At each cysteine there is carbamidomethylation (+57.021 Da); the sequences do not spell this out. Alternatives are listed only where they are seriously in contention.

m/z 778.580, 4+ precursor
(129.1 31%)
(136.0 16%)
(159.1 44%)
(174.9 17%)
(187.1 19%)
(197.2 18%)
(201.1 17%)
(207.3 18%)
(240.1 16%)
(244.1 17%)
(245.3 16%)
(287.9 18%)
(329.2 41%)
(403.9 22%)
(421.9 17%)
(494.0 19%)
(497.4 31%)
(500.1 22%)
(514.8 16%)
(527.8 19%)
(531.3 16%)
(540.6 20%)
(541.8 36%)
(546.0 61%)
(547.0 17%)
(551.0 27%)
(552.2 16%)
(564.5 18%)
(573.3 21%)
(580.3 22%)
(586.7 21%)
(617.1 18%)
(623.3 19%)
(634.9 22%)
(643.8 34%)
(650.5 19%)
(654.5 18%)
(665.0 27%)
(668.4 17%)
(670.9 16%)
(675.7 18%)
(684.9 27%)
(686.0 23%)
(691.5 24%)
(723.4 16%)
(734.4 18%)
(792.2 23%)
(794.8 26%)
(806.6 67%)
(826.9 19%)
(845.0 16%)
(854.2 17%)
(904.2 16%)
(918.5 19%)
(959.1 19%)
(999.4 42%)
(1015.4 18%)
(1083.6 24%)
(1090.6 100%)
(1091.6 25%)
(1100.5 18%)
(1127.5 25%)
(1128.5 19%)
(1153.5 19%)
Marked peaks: y1-H2O+ 129.1, imm(Y) 136.0, y4++ 244.1, y5++ 287.9, y8++ 497.4, y9++ 546.0, b9-H3PO4++ 551.0, b11-H3PO4++ 643.8, b6-H3PO4+ 723.4, y6+ 734.4, b15-H3PO4++ 794.8, b8-H3PO4+ 999.4, y9+ 1090.6, y9+ isotope 1091.6, b9-H3PO4+ 1100.5
Matches: {"(+42.01)-SDEEHT(+79.97)FETADAGSSATYPMQCSALRK": "speculative, 35%", "(+42.01)-S(+79.97)DEEHTFETADAGSSATYPMQCSALRK": "speculative, 25%", "(+42.01)-SDEEHTFETADAGSSATY(+79.97)PMQCSALRK": "speculative, 5%", "(+42.01)-SDEEHTFETADAGSS(+79.97)ATYPMQCSALRK": "speculative, 5%"}
The doubt is over which residue is modified.
Neutral mass: 3110.291 Da

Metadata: Sample origin: Saccharomyces cerevisiae. The study examines how the TORC1 regulators Ait1, Gcn2 and SEAC/GATOR tune TORC1 signalling in budding yeast as cells shift from glutamine to proline medium and then to complete nitrogen starvation. Phosphoproteomics, with total protein measured from the enrichment flow-through, is compared across mutant strains and nitrogen conditions. Protease used: trypsin. Mass spectrometer used: Orbitrap Fusion Lumos. Fragment masses are of low resolution, good to about 0.5 m/z.